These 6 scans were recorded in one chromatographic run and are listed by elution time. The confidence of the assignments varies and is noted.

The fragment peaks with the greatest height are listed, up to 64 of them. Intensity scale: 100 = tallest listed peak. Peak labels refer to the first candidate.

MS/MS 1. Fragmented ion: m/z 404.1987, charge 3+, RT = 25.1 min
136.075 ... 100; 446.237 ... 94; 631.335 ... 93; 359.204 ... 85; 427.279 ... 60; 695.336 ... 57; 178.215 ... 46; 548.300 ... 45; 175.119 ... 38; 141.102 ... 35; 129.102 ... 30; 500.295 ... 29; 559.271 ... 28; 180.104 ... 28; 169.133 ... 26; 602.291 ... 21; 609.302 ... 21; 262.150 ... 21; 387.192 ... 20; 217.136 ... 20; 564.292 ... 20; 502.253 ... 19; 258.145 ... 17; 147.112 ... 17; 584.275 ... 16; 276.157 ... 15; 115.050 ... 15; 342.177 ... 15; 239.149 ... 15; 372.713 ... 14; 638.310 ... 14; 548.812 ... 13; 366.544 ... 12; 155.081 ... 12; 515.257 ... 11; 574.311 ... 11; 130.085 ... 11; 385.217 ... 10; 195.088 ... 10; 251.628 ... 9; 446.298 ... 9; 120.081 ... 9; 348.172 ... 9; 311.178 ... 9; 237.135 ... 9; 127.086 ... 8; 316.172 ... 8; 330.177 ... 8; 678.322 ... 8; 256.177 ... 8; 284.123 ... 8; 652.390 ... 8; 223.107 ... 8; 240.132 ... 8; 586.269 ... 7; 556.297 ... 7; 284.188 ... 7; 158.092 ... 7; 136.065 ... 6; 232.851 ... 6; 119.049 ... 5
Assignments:
175.119  y1 +R
262.150  y2 +S
359.204  y3 +P
180.104  y3 2+
446.237  y4 +S
609.302  y5 +Y
330.177  b2 +K[+114.0429]S
387.192  b3 +G
515.257  b4 +Q
602.291  b5 +S
158.092  y1-NH3
342.177  y3-NH3
678.322  y6-H2O
584.275  b5-H2O
136.075  imm(Y)
Likeliest peptide: K[+114.0429]SGQSYSPSR - high, 99%

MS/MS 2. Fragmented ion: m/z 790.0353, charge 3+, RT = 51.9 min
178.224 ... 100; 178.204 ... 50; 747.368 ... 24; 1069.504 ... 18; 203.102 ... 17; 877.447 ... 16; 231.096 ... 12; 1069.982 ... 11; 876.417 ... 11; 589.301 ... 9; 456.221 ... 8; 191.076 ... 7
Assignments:
589.301  y5
747.368  y7 +GT
876.417  y14 2+
1069.504  y18 2+
231.096  b2 +TE
203.102  a2
Likeliest peptide: TEADAEK[+114.0429]TFEEKQGTEIDGR - very low, 30%; alternatively TEADAEKTFEEK[+114.0429]QGTEIDGR - very low, 30%; alternatively something unlisted - low, 40%
The site of the modification is ambiguous.

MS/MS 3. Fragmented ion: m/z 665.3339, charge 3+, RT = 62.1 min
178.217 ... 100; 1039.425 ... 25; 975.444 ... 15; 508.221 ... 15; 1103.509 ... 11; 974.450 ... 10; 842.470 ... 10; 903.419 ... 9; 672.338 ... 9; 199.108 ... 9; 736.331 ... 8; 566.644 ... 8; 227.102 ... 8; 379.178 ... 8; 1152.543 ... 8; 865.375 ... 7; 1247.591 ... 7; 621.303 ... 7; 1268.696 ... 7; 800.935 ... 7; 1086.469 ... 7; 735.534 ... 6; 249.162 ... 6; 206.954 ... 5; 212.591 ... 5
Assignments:
379.178  y3 +GM[+15.9949]R
508.221  y4 +E
621.303  y5 +I
736.331  y6 +D
865.375  y7 +E
1039.425  y9 +SS
842.470  b7
672.338  y6-CH4SO
975.444  y9-CH4SO
1247.591  y11-H2O
Likeliest peptide: GTSQIK[+114.0429]LLSSEDIEGM[+15.9949]R - fairly high, 90%

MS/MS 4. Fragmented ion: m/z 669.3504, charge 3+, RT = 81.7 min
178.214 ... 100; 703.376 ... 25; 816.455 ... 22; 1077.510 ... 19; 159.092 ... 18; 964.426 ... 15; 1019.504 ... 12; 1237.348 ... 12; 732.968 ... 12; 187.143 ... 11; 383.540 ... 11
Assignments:
703.376  y6
816.455  y7 +L
964.426  b7
1077.510  b8 +L
159.092  imm(W)
Likeliest peptide: SK[+114.0429]DEGWFLILGEVDKR - fairly high, 90%

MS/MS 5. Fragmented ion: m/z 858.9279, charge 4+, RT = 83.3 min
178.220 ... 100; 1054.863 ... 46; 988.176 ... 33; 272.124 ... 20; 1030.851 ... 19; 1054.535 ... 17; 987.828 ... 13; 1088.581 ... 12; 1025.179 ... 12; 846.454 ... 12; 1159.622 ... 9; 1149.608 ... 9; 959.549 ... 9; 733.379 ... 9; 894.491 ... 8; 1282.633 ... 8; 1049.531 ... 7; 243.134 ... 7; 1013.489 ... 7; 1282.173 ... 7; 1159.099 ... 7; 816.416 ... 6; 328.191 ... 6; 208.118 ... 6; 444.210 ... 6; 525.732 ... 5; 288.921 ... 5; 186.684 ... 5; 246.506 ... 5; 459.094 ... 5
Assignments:
733.379  y7
846.454  y8 +I
959.549  y9 +I
1088.581  y10 +E
1159.622  y11 +A
894.491  y16 2+
987.828  y26 3+
1030.851  y27 3+ +E
1054.535  y28 3+ +A
272.124  b3 +GDV
1054.863  y28 3+ isotope
Likeliest peptide: GDVAEGDLIEHFSQFGTVEK[+114.0429]AEIIADKQSGK - fairly high, 90%

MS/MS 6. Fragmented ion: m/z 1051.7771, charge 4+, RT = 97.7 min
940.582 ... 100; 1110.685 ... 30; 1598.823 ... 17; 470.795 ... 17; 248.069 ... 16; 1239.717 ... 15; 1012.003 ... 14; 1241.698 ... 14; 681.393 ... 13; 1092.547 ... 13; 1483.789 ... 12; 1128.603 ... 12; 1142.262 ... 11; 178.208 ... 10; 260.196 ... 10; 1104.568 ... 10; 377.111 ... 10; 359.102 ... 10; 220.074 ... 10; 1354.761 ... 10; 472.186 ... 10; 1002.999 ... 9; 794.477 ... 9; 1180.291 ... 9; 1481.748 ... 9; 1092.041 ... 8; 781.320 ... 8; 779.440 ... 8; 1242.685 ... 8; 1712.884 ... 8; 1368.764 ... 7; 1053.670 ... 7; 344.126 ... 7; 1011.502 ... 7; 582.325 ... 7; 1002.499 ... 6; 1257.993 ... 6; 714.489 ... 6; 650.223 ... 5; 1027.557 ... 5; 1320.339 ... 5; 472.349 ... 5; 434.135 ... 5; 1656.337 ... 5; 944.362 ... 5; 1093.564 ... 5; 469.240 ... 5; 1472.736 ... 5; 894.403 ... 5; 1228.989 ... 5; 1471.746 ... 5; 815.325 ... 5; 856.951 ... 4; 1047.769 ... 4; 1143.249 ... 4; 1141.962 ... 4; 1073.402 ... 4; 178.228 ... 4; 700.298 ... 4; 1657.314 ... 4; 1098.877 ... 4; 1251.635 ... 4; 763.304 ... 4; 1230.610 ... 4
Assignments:
260.196  y2 +IK
472.349  y4 +LV
714.489  y5 +K[+114.0429]
940.582  y7 +PE
470.795  y7 2+
1053.670  y8 +L
1110.685  y9 +G
1239.717  y10 +E
1368.764  y11 +E
1483.789  y12 +D
1598.823  y13 +D
1092.041  y18 2+
248.069  b2 +C[+57.0215]S
377.111  b3 +E
434.135  b4 +G
781.320  b7 +SFL
894.403  b8 +L
1011.502  b18 2+
1472.736  y25-NH3 2+
359.102  b3-H2O
650.223  b6-H2O
763.304  b7-H2O
1002.499  b18-H2O 2+
1002.999  b18-NH3 2+
220.074  a2
344.126  internal PMD
469.240  internal PEK[+114.0429]
472.186  internal PMDQ
582.325  internal LPEK[+114.0429]
681.393  internal PEK[+114.0429]LV
700.298  internal PMDQLD
794.477  internal PEK[+114.0429]LVI
1012.003  b18 2+ isotope
1092.547  y18 2+ isotope
Likeliest peptide: C[+57.0215]SEGSFLLTTFPRPVTVEPMDQLDDEEGLPEK[+114.0429]LVIK - fairly high, 90%

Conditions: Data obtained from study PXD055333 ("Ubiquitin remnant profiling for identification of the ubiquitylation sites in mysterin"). Derived from Homo sapiens. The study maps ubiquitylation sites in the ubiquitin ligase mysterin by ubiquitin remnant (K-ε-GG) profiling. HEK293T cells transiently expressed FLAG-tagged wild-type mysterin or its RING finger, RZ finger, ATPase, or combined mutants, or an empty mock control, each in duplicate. The protein sample was treated with trypsin for digestion. Acquisition details: instrument Orbitrap Fusion Lumos, fragmentation HCD.